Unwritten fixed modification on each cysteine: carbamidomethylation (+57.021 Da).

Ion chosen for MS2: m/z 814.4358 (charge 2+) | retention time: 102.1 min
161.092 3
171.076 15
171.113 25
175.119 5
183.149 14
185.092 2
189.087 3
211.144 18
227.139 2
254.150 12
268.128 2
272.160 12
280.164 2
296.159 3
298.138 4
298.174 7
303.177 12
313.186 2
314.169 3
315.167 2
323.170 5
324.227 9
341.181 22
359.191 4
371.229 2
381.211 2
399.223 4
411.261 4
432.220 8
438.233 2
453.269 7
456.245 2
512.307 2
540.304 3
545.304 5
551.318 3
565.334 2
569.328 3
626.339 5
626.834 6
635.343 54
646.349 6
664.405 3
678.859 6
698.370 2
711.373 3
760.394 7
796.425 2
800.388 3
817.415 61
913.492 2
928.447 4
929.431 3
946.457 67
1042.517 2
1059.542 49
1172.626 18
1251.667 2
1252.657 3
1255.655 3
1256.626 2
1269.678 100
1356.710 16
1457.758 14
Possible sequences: {"AVTSPLLEGNTIEGAR": "confident"}
PTMs: none
Elemental formula: C69H118N20O25
Precursor error: -0.4 ppm
Source protein: Cell division protein FtsZ (ftsZ, O66809)
Protein positions: 240-255
Taxon: Aquifex aeolicus
Precursor neutral mass: 1626.857 Da
Order not shown by the fragments: A1-V2, G14-A15
Ions assigned: 161.092 (internal TS-28) | 171.076 (internal TS-18) | 171.113 (b2) | 175.119 (y1) | 183.149 (internal PL-28) | 185.092 (internal SP) | 189.087 (internal TS) | 211.144 (internal PL) | 254.150 (b3-18) | 272.160 (b3) | 280.164 (internal SPL-18) | 298.174 (internal SPL) | 303.177 (y3) | 324.227 (internal PLL) | 341.181 (b4-18) | 359.191 (b4) | 399.223 (internal TSPL) | 411.261 (internal SPLL) | 432.220 (y4) | 438.233 (b5-18) | 453.269 (internal PLLE) | 456.245 (b5) | 545.304 (y5) | 551.318 (b6-18) | 569.328 (b6) | 626.339 (y12-18^2) | 626.834 (y12-17^2) | 635.343 (y12^2) | 646.349 (y6) | 664.405 (b7-18) | 678.859 (y13^2) | 760.394 (y7) | 800.388 (y8-17) | 817.415 (y8) | 928.447 (y9-18) | 929.431 (y9-17) | 946.457 (y9) | 1042.517 (y10-17) | 1059.542 (y10) | 1172.626 (y11) | 1251.667 (y12-18) | 1252.657 (y12-17) | 1269.678 (y12) | 1356.710 (y13) | 1457.758 (y14)

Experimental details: The sample was obtained from Aquifex aeolicus. Conditions of this sample: strain: VF5; material: cells; medium: SME mineral medium with thiosulfate under H2/CO2; time: late exponential phase; extract: total protein extract (5% SDS), S-Trap digestion. Protein cleavage by trypsin. Note that the data were acquired on Q Exactive with HCD fragmentation.